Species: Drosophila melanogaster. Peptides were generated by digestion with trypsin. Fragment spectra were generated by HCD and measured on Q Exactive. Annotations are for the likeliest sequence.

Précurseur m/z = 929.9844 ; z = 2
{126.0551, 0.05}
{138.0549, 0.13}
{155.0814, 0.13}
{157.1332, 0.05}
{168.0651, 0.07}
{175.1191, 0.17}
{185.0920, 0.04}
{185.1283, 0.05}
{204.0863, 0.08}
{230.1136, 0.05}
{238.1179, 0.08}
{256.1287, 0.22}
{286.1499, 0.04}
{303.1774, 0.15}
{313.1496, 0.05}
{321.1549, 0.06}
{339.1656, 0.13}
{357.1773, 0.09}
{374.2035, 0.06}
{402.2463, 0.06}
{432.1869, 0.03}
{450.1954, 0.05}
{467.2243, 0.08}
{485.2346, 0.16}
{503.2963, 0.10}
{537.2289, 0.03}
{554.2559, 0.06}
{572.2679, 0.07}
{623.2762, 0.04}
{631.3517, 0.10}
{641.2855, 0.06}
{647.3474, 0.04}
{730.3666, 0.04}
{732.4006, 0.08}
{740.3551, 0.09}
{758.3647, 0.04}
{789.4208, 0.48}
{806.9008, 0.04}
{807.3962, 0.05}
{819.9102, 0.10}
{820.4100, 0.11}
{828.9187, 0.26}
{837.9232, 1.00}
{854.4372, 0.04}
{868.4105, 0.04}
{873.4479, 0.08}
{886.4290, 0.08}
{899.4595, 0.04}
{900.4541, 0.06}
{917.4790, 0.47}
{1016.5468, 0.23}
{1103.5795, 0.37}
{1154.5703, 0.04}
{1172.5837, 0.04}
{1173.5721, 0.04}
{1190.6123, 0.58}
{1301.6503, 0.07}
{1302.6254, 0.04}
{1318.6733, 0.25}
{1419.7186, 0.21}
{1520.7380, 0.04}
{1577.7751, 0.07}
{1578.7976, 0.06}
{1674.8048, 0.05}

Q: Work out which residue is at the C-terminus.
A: Arginine, i.e. R.

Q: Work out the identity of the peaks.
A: int PG = 155.0814, a(2) = 157.1332, y(1) = 175.1191, b(2) = 185.1283, int TQ = 230.1136, int PGT-H2O = 238.1179, int PGT = 256.1287, y(2)-NH3 = 286.1499, y(2) = 303.1774, int PGTT = 357.1773, y(3) = 402.2463, int PGTTQ = 485.2346, y(4) = 503.2963, int PGTTQS = 572.2679, y(5) = 631.3517, y(6) = 732.4006, y(7) = 789.4208, y(16)-H2O++ = 828.9187, y(16)++ = 837.9232, y(17)++ = 873.4479, y(8)-NH3 = 900.4541, y(8) = 917.4790, y(9) = 1016.5468, y(10) = 1103.5795, y(11) = 1190.6123, y(12)-NH3 = 1301.6503, y(12) = 1318.6733, y(13) = 1419.7186, y(15) = 1577.7751

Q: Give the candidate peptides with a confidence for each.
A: {"IAPGTTQSSVQGTQTVQR": "secure, 99%"}

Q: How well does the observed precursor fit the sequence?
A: The m/z calculates to 929.9845, so the error is -0.1 ppm.

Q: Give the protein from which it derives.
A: LD15904p (pzg, Q9VP57), residues 216 to 233.

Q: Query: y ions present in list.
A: y1, y2, y3, y4, y5, y6, y7, y8, y9, y10, y11, y12, y13, y15, y16 and y17.